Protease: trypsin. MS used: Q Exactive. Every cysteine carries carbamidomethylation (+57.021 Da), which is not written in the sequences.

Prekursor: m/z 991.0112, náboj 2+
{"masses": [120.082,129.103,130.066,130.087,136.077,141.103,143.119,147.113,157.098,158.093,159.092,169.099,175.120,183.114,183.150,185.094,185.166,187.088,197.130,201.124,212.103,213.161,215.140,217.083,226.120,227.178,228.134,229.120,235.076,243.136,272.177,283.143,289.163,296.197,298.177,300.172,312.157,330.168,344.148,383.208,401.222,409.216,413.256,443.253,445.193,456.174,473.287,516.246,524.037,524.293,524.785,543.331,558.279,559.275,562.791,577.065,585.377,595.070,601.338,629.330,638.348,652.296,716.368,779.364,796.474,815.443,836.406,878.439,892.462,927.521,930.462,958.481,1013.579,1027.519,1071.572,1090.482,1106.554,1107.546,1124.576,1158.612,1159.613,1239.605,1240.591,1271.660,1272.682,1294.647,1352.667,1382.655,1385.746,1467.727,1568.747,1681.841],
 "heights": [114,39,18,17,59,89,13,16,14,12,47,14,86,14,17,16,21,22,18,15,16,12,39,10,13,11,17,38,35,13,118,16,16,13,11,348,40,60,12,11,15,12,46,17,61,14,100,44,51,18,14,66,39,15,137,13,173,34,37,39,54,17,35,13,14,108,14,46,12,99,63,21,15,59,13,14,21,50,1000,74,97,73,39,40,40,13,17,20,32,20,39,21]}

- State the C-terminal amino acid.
  R = arginine.

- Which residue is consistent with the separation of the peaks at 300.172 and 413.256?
  The gap comes to 113.084. The residue that fits is leucine or isoleucine (L/I), residue mass 113.084.

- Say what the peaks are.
  175.120 y1 +R | 289.163 y2 +N | 473.287 y4 +AL | 716.368 y6 +QD | 815.443 y7 +V | 930.462 y8 +D | 1027.519 y9 +P | 1124.576 y10 +P | 562.791 y10(2+) | 1239.605 y11 +D | 1352.667 y12 +L | 1467.727 y13 +D | 1568.747 y14 +T | 1681.841 y15 +L | 300.172 b2 +IW | 413.256 b3 +L | 629.330 b5 +TD | 158.093 y1-NH3 | 1106.554 y10-H2O | 1107.546 y10-NH3 | 272.177 a2 | 601.338 a5 | 197.130 internal LT-H2O | 201.124 internal DL-CO | 215.140 internal LT | 217.083 internal TD | 228.134 internal VQ | 229.120 internal DL | 312.157 internal PDV | 330.168 internal LTD | 344.148 internal DLD | 383.208 internal WLT-H2O | 401.222 internal WLT | 443.253 internal LTDL | 445.193 internal TDLD | 516.246 internal WLTD | 652.296 internal PPDVQD | 159.092 immonium W

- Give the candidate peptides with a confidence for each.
  IWLTDLDPPDVQDALNR
Posterior probability: 0.99

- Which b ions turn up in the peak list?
  b2, b3 and b5.

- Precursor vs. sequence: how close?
  The theoretical value, m/z 991.0049, yields a relative error of +6.4 ppm.